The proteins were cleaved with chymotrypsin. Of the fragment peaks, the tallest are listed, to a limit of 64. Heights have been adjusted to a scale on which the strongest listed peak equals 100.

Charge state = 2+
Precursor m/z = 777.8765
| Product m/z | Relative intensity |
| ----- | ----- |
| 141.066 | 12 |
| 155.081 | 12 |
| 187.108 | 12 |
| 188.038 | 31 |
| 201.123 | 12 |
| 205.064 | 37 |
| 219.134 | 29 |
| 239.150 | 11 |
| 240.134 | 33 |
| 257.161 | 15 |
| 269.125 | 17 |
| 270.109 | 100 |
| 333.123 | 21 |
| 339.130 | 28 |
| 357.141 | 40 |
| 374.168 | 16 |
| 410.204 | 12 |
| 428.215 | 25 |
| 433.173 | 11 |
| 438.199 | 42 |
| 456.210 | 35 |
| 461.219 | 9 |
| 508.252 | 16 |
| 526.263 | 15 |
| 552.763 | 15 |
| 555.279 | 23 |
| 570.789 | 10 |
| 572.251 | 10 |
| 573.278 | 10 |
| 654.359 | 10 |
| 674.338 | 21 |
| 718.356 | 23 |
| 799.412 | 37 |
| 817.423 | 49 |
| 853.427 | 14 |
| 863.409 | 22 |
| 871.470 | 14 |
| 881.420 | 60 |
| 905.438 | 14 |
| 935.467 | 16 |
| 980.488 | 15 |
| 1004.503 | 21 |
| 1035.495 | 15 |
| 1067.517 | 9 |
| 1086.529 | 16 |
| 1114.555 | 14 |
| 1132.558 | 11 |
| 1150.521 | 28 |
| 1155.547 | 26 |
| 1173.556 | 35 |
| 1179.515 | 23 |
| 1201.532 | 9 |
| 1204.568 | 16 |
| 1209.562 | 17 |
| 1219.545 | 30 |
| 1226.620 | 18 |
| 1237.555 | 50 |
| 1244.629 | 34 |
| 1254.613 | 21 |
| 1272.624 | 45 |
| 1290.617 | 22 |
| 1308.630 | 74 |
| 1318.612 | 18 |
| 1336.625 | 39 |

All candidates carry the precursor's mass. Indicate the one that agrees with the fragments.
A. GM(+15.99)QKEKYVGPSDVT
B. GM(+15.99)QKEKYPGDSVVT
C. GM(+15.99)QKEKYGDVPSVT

Select B (GM(+15.99)QKEKYPGDSVVT).

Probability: 99%
Assigned peaks: 141.066: b2-CH4SO | 201.123: y2-H2O | 205.064: b2 | 219.134: y2 | 269.125: b3-CH4SO | 270.109: PGD internal | 333.123: b3 | 357.141: PGDS internal | 433.173: YPGD internal | 456.210: PGDSV internal | 461.219: b4 | 526.263: b5-CH4SO | 555.279: PGDSVV internal | 572.251: b5-H2O | 654.359: b6-CH4SO | 674.338: y7 | 718.356: b6 | 817.423: b7-CH4SO | 853.427: a7 | 863.409: b7-H2O | 881.420: b7 | 1035.495: b9 | 1086.529: b10-CH4SO | 1150.521: b10 | 1173.556: b11-CH4SO | 1209.562: a11 | 1219.545: b11-H2O | 1237.555: b11 | 1272.624: b12-CH4SO | 1308.630: a12 | 1318.612: b12-H2O | 1336.625: b12